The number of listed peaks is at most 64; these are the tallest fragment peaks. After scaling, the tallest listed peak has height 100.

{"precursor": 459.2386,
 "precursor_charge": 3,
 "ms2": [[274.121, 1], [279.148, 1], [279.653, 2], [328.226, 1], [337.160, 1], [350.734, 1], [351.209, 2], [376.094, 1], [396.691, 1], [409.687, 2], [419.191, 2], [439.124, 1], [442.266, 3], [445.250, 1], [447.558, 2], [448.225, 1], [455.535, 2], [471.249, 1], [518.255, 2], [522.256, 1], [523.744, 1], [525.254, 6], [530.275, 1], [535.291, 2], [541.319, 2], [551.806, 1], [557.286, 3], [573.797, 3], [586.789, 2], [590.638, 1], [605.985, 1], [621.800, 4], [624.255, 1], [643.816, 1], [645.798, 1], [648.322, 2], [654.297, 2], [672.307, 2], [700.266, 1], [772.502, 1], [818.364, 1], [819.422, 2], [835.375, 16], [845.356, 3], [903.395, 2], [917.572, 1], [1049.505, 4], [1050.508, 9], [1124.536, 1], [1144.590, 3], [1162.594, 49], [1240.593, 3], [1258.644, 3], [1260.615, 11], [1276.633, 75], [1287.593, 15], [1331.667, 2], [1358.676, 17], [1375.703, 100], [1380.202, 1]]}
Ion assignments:
m/z 557.286: y4
m/z 279.148: y4^2
m/z 672.307: y5
m/z 835.375: y6
m/z 1049.505: y7
m/z 525.254: y7^2
m/z 1162.594: y8
m/z 1276.633: y9
m/z 819.422: b6
m/z 654.297: y5-18
m/z 1144.590: y8-18
m/z 1258.644: y9-18
m/z 1375.703: parent
m/z 274.121: internal-SW
m/z 328.226: internal-LK[+86.0368]
m/z 442.266: internal-NLK[+86.0368]
Sequences that fit:
1. VNLK[+86.0368]YDSWHK	0.90
Modified residues: hydroxyisobutyrylation on K4
Precursor error: +0.6 ppm
Explained intensity: 70%
Bond coverage: 6 of 9
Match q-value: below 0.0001
Species: Mus musculus
Observed mass: 1374.694 Da
Order not shown by the fragments: S7-K10

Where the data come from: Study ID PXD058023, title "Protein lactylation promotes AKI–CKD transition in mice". This sample is of Mus musculus origin. Experimental condition: material: kidney. The protease used was trypsin. Instrument for these spectra: timsTOF Pro. These are deconvoluted peaks, so an ion of higher charge, the precursor included, can appear at its 1+ m/z.